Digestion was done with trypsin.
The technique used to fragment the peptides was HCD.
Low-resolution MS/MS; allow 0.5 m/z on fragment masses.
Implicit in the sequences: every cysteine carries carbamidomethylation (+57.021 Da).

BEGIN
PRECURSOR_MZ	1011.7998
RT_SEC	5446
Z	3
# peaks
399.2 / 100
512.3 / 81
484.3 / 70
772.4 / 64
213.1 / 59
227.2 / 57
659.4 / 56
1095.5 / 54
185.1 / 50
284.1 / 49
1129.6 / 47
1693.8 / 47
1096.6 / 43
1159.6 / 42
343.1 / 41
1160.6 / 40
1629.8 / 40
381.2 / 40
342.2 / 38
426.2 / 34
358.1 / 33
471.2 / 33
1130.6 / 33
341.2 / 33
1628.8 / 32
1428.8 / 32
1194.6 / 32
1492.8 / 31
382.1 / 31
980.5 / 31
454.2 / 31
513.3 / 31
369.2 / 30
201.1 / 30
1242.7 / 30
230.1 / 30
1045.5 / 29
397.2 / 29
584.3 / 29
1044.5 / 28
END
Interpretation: no confident match